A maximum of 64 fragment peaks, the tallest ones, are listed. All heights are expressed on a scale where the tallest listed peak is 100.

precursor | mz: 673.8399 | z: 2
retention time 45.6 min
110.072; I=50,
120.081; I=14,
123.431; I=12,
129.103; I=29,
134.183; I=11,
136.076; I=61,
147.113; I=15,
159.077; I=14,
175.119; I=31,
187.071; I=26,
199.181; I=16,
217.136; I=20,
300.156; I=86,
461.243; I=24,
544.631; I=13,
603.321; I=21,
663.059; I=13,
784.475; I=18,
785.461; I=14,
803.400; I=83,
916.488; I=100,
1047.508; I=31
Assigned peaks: 175.119 y(1) +R, 603.321 y(5), 803.400 y(7) +EA, 916.488 y(8) +L, 187.071 b(2) +GE, 300.156 b(3) +L, 159.077 a(2)
Potential peptides:
#1 GELMLEANSINR | 99%
Mods: none
Molecular formula: C55H95N17O20S
Error: -0.6 ppm
Cleavages seen: 6 of 11
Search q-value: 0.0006
Protein: Kinesin-like protein KIF12 (KIF12, Q96FN5)
Residues the ladder does not order: G1-E2, E6-A7, N8-N11

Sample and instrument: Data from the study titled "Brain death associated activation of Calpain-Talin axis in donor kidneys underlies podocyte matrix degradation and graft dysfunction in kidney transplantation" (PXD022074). This sample is of Homo sapiens origin. The protease used was trypsin. Acquired on Q Exactive HF.